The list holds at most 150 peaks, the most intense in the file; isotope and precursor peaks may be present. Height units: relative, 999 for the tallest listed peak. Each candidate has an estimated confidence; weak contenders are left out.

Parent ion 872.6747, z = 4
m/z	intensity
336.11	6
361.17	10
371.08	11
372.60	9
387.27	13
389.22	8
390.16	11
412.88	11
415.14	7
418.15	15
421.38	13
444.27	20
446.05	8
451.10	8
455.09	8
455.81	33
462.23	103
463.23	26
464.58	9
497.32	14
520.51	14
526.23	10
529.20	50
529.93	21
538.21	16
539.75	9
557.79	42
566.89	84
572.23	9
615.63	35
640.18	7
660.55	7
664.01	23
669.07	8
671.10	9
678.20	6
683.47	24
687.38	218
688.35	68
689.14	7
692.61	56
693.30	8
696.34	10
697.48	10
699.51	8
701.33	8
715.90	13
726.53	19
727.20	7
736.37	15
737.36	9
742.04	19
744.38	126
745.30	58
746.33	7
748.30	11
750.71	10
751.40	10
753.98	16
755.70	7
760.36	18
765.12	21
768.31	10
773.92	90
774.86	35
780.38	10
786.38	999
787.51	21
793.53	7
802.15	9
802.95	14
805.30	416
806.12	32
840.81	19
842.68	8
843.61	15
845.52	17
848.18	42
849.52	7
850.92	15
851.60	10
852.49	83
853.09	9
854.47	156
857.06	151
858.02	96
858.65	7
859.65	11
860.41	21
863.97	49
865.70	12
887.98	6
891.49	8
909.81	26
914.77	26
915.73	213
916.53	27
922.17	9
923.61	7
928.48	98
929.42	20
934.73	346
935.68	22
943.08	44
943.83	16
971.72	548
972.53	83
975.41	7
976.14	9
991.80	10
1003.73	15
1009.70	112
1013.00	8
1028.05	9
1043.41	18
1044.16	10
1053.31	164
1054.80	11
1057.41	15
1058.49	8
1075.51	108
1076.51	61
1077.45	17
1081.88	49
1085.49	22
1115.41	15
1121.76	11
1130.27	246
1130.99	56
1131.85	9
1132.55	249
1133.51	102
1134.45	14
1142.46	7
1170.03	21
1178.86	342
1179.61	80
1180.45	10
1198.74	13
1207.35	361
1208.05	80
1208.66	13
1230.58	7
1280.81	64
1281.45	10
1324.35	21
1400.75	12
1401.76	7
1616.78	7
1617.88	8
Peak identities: b2 at 462.23, b2 isotope at 463.23, b9++ at 566.89, b4 at 687.38, b4 isotope at 688.35, b5 at 744.38, b5 isotope at 745.30, b13++ at 773.92, y23+++ at 786.38, y24+++ at 805.30, y25+++ at 854.47, y27+++ at 915.73, b7 at 928.48, b7 isotope at 929.42, y28+++ at 934.73, y18++ at 943.08, y19++ at 971.72, y30+++ at 1009.70, y20++ at 1053.31, b8 at 1075.51, b8 isotope at 1076.51, y22++ at 1130.27, b9 at 1132.55, b9 isotope at 1133.51, y23++ at 1178.86, y24++ at 1207.35, y25++ at 1280.81, y26++ at 1324.35
Peptide: (tmt)-MTPQGPSM(ox)GPPGYGGNPSVR(me2)PGLAQSGMDQSR
Match probability: 0.80

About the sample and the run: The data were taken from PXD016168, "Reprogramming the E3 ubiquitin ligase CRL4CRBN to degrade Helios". The analysed material came from Homo sapiens. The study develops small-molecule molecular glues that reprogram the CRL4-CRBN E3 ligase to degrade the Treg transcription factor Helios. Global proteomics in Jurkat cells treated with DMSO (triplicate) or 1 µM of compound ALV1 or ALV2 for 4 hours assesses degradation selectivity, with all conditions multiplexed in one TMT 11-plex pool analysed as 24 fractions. Sample conditions: run type: fraction series; strain: Jurkat; material: cells; health: T-cell acute lymphoblastic leukemia cell line; time: 4 hours; tmt channels: vehicle (DMSO) x3, ALV1 1 µM, ALV2 1 µM; fraction: 4. Cleaved with trypsin. Instrument: Orbitrap Fusion Lumos, CID. Expect fragment mass errors of up to 0.5 m/z.